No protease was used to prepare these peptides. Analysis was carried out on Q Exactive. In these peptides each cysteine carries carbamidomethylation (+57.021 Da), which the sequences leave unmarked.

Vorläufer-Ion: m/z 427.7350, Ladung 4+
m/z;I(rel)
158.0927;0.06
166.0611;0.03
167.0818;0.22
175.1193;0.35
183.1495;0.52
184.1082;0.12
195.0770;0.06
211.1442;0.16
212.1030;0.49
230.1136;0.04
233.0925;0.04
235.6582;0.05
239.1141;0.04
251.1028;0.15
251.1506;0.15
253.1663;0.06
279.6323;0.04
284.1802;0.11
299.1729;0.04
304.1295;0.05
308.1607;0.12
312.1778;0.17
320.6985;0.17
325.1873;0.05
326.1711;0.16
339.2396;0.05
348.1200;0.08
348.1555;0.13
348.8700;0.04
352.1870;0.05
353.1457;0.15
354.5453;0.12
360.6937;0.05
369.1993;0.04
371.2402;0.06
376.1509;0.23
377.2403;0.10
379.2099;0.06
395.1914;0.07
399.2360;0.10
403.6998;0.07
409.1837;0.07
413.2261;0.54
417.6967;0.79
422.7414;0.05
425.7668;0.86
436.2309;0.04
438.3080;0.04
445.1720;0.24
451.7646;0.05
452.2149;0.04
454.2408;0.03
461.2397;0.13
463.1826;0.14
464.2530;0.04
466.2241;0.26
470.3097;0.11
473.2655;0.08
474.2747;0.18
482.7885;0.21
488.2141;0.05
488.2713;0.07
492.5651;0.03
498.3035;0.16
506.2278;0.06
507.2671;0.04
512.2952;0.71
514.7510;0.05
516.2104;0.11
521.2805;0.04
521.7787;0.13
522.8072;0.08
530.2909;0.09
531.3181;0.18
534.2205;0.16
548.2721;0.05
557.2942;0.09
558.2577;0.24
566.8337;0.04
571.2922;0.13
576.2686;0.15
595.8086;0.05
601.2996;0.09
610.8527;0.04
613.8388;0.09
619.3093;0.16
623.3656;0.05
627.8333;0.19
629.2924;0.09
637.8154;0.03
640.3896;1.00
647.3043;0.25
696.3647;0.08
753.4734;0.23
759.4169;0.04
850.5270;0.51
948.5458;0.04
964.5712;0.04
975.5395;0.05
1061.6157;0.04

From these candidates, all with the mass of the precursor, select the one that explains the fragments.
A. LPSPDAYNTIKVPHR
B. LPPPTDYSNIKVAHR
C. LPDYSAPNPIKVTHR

Which one? C, LPDYSAPNPIKVTHR. Count of matched b and y ions: 8 for A, 3 for B and 21 for C.

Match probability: 0.99
Ions assigned:
y1-NH3+	158.0927
y1+	175.1193
a2+	183.1495
PN-CO internal	184.1082
b2+	211.1442
PN internal	212.1030
YS-H2O internal	233.0925
TH internal	239.1141
YS internal	251.1028
y7+++	284.1802
b3-H2O+	308.1607
y2+	312.1778
y5++	320.6985
NPI internal	325.1873
b3+	326.1711
PIK internal	339.2396
y9+++	354.5453
PDY internal	376.1509
y6++	377.2403
y3+	413.2261
y7++	425.7668
PIKV internal	438.3080
PDYS internal	463.1826
y8-NH3++	474.2747
y8++	482.7885
y4+	512.2952
y9-NH3++	522.8072
y9++	531.3181
PDYSA internal	534.2205
a5+	548.2721
b5-H2O+	558.2577
y10++	566.8337
b5+	576.2686
a6+	619.3093
y5-NH3+	623.3656
b6-H2O+	629.2924
y5+	640.3896
b6+	647.3043
y6+	753.4734
y7+	850.5270
y8+	964.5712
y9+	1061.6157